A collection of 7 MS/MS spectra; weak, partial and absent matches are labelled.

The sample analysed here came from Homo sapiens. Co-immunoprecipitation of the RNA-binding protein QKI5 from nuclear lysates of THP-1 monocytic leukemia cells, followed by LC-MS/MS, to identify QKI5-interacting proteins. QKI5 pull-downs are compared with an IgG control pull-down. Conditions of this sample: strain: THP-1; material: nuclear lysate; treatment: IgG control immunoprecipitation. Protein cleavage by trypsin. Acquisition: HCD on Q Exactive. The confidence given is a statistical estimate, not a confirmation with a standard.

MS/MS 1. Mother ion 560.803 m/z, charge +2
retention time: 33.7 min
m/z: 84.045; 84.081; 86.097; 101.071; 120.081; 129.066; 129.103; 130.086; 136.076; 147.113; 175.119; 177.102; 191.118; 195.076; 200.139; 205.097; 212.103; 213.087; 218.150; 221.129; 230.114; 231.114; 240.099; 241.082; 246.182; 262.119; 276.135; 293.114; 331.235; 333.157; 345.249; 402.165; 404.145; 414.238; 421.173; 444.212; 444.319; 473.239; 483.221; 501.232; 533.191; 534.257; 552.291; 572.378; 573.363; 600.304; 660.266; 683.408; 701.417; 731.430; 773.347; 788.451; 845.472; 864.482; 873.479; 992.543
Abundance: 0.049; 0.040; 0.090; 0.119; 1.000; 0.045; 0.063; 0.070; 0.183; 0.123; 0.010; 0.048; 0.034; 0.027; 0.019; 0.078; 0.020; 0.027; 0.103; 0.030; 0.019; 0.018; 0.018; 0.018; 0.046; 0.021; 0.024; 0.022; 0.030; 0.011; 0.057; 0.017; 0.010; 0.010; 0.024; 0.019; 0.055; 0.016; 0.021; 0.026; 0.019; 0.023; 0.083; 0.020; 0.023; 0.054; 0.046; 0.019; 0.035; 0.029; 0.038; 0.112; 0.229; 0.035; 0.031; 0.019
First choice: [Carbamidomethyl]-AFGGGTEVVVK
How sure: 90%
Annotated peaks:
ion	m/z
imm(F)	120.081
y9	845.472
y1	147.113
a1	101.071
y8	788.451
parent-NH3 2+	552.291
FG internal	205.097
y1-NH3	130.086
y1-H2O	129.103
y3	345.249
y4	444.319
imm(E-H2O)	84.045
FG-CO internal	177.102
y2	246.182
b1	129.066
imm(K-NH3)	84.081
y7	731.430
b2	276.135
y5	573.363
FGG internal	262.119
y10	992.543
b3	333.157
y9-H2O 2+	414.238

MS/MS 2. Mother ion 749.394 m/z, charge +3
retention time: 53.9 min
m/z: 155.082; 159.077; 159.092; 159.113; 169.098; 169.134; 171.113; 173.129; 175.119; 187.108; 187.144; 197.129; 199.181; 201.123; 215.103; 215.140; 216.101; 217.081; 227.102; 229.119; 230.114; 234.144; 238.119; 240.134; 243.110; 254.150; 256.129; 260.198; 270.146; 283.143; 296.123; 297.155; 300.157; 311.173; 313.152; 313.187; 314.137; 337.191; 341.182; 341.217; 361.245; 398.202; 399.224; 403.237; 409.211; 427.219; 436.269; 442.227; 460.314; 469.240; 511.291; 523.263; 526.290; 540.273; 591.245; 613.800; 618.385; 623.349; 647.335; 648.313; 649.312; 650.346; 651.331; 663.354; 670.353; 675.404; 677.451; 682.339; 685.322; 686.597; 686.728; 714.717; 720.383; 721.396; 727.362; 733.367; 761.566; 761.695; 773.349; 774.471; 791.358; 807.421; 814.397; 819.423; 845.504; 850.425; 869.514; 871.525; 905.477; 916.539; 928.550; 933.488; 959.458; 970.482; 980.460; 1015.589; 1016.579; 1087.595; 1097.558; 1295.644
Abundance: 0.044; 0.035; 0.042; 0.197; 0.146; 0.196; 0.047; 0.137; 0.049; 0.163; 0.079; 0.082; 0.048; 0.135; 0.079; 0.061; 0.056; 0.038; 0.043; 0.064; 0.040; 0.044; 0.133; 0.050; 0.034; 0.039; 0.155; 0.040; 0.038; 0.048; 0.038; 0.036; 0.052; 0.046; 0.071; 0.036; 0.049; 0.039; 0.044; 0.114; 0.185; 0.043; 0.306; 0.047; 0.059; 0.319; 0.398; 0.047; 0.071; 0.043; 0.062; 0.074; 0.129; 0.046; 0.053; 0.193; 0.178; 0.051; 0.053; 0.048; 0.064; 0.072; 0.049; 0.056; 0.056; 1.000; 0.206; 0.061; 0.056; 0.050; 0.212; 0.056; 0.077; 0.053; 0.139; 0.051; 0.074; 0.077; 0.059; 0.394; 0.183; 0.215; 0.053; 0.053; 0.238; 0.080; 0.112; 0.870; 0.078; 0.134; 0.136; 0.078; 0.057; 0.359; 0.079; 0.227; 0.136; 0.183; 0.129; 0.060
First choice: DIVM[Oxidation]TQTPASVSEPVGGTVTIK
How sure: 90%
Annotated peaks:
ion	m/z
y7	675.404
y9	871.525
y9 2+	436.269
y8	774.471
y3	361.245
y11	1087.595
y6	618.385
PAS internal	256.129
a2	201.123
PAS-H2O internal	238.119
y4	460.314
b2	229.119
PVGGTV internal	511.291
y15 2+	721.396
SEP internal	314.137
PASVS internal	442.227
PVGG internal	311.173
QTPA internal	398.202
y2	260.198
PVG internal	254.150
SEP-H2O internal	296.123
TPA internal	270.146

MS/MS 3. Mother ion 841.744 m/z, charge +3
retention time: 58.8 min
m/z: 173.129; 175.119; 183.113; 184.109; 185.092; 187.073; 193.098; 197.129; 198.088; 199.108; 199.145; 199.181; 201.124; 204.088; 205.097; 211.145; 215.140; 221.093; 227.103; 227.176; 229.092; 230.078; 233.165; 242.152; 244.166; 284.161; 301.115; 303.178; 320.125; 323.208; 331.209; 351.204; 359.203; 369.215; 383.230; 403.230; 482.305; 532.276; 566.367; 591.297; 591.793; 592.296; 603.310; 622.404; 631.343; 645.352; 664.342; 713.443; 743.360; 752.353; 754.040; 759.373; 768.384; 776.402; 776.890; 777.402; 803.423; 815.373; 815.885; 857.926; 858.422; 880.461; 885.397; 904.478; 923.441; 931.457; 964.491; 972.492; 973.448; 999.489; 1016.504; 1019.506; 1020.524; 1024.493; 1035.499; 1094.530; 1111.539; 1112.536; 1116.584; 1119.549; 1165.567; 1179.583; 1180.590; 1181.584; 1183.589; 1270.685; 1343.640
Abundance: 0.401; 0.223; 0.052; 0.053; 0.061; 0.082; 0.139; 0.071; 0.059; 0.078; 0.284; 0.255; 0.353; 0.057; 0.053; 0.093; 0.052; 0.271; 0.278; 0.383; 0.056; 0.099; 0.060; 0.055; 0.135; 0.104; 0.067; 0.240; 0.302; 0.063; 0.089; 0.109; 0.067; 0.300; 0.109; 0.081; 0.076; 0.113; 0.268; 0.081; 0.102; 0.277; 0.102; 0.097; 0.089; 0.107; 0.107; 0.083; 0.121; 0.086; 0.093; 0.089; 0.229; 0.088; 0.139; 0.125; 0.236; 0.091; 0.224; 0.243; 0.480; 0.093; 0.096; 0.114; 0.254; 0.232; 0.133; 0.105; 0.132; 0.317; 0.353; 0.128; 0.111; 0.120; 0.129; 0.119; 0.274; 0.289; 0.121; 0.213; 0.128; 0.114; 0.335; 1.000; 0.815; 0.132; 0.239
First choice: QLGRC[Carbamidomethyl]PGETLAARPGMAHSEEVR isolated at M+1
How sure: 35%
Annotated peaks:
ion	m/z
b11	1183.589
b10	1112.536
b11 2+	592.296
y1	175.119
b11-H2O	1165.567
b10-H2O	1094.530
y4	532.276
b7-NH3	752.353
y3	403.230
b2	242.152

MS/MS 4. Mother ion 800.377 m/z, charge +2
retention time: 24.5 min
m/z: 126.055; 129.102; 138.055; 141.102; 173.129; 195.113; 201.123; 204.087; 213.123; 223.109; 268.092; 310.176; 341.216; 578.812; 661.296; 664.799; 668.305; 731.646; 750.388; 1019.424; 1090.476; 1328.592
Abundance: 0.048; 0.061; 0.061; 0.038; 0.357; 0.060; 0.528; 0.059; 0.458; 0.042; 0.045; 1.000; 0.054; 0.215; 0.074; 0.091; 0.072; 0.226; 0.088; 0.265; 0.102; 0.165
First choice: TVAPSTC[Carbamidomethyl]SKPTC[Carbamidomethyl]PPP
How sure: 90%
Annotated peaks:
ion	m/z
y3	310.176
b2	201.123
y2	213.123
a2	173.129
y12	1328.592
y12 2+	664.799
PSTC[Carbamidomethyl]SK internal	661.296
y6	668.305
y2-H2O	195.113

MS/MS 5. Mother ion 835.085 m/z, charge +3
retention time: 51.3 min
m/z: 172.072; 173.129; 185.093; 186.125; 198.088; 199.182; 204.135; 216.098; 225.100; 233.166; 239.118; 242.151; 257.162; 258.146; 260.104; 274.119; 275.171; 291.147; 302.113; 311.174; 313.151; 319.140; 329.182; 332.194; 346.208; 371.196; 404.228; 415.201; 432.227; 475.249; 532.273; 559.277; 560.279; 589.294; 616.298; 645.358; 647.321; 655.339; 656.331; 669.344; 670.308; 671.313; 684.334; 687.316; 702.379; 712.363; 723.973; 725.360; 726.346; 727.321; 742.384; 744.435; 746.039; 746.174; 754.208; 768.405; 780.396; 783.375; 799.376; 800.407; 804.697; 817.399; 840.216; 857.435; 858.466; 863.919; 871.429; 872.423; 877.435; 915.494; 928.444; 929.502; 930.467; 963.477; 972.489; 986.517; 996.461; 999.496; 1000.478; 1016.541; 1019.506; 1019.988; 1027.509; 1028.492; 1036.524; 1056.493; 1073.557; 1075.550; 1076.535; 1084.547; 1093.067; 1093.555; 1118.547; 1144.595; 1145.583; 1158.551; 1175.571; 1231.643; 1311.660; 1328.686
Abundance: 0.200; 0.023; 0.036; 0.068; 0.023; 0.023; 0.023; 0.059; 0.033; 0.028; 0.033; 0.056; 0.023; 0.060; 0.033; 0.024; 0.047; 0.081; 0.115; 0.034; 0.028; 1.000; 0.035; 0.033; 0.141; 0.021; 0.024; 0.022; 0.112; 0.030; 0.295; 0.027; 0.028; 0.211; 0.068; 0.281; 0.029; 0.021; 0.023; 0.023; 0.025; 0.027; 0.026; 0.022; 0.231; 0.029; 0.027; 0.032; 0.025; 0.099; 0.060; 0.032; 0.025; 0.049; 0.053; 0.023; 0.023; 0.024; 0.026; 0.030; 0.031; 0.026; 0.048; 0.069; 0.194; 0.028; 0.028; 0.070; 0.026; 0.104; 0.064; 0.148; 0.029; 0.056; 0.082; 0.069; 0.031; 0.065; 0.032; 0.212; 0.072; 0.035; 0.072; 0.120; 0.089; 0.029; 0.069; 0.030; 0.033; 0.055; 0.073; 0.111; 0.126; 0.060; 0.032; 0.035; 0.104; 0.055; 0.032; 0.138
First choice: NGFIQSLK[Carbamidomethyl]DDPSQSANVLGEAQK
How sure: 30%
Next best: NGFIQSLKD[Carbamidomethyl]DPSQSANVLGEAQK, 25%; NGFIQSLKDD[Carbamidomethyl]PSQSANVLGEAQK, 20%
The peaks do not settle the modification site.
Annotated peaks, taking the likeliest candidate:
ion	m/z
b3	319.140
y5	532.273
y6	645.358
y10	1016.541
b2	172.072
y8	858.466
y9	929.502
y3	346.208
y13	1328.686
b3-NH3	302.113
b4	432.227
b10	1175.571
y19 2+	1036.524
y18 2+	972.489
a3	291.147
y20 2+	1093.067
y19-H2O 2+	1027.509
y16 2+	872.423
y10-NH3	999.496
y2-NH3	258.146
y11	1144.595
b7-H2O	742.384
QS internal	216.098
IQ internal	242.151
y18-H2O 2+	963.477
y20-NH3 2+	1084.547
y12	1231.643
y2	275.171
PS internal	185.093
y3-NH3	329.182
b10-NH3	1158.551
y7	744.435
y13-NH3	1311.660
y4	475.249
b6	647.321
b5	560.279
y16-NH3 2+	863.919
PSQ internal	313.151
b12-H2O 2+	671.313
a4	404.228
QS-H2O internal	198.088
y13-NH3 2+	656.331
y2-H2O	257.162
b4-NH3	415.201
LGEA internal	371.196

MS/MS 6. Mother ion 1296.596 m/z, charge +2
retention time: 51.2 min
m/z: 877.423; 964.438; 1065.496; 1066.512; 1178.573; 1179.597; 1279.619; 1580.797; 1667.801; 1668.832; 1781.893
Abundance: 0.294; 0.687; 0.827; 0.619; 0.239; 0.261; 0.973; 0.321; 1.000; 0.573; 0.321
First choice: SADC[Carbamidomethyl]TYNLSSTLTLTSTQYNSHK
How sure: 90%
Annotated peaks:
ion	m/z
y15	1667.801
y11	1279.619
y9	1065.496
y8	964.438
y14	1580.797
y7	877.423
y10	1178.573

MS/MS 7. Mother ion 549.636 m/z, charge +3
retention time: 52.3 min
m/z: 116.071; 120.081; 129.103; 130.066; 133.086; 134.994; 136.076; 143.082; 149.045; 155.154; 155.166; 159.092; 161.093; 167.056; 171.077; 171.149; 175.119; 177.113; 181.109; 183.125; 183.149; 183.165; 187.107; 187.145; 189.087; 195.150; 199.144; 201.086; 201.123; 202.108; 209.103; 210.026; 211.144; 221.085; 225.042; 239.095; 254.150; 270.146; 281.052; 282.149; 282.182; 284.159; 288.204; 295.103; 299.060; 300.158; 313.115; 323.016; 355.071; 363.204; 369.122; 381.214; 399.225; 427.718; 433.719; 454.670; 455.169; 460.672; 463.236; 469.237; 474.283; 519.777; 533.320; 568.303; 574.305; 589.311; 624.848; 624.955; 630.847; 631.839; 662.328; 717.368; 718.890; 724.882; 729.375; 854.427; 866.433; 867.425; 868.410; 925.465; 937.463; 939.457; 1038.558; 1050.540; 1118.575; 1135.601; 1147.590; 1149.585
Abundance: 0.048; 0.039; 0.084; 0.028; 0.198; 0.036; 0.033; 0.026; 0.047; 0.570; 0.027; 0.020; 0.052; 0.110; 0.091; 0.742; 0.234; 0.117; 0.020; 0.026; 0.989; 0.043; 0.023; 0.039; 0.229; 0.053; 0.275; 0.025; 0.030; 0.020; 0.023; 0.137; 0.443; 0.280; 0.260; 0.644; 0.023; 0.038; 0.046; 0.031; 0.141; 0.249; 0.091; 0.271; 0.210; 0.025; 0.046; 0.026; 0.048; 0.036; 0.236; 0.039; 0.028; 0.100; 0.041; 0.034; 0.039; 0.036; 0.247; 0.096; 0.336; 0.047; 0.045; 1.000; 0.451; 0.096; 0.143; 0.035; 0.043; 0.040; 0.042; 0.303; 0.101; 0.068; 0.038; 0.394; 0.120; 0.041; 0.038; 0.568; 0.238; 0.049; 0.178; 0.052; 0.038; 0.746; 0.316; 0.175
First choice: VVSTLPIT[Dehydrated]HQDWLR
How sure: 90%
Annotated peaks:
ion	m/z
a2	171.149
y9 2+	574.305
y6	854.427
y3	474.283
y9	1147.590
y5	717.368
b2	199.144
y7	937.463
y1	175.119
y6 2+	427.718
y7 2+	469.237
y4	589.311
y2	288.204
y12 2+	724.882
y8	1050.540
y10 2+	630.847
STLP internal	399.225
imm(W)	159.092